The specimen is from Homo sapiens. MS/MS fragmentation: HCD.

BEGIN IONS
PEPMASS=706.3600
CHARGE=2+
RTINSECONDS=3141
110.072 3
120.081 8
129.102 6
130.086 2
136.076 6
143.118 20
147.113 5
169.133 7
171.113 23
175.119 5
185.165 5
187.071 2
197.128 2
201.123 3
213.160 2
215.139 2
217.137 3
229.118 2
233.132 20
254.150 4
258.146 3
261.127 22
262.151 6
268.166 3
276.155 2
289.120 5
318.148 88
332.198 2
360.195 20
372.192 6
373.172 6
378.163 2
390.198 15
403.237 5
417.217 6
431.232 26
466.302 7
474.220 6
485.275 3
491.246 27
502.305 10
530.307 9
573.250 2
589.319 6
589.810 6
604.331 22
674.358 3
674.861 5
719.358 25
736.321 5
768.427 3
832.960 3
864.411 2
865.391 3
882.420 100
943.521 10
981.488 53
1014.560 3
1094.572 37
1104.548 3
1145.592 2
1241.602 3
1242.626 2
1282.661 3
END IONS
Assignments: 147.113: y1, 276.155: y2, 390.198: y3, 491.246: y4, 604.331: y5, 719.358: y6, 882.420: y7, 981.488: y8, 1094.572: y9, 1241.602: y10, 171.113: b2, 318.148: b3, 431.232: b4, 129.102: y1-18, 130.086: y1-17, 258.146: y2-18, 372.192: y3-18, 373.172: y3-17, 474.220: y4-17, 864.411: y7-18, 865.391: y7-17, 254.150: b3-64, 466.302: b5-64, 143.118: a2, 403.237: a4, 674.358: p-64^2+, 185.165: internal LV-28, 197.128: internal IT-18, 201.123: internal DI-28, 213.160: internal LV, 215.139: internal IT, 229.118: internal DI, 233.132: internal IM[Oxidation]-28, 261.127: internal IM[Oxidation], 360.195: internal M[Oxidation]LV, 378.163: internal VYD, 136.076: immonium Y
Peptide call: GIM[Oxidation]LVYDITNEK (0.99)
PTMs: oxidation on M3
Precursor neutral mass: 1410.705 Da
Residues the ladder does not order: G1-I2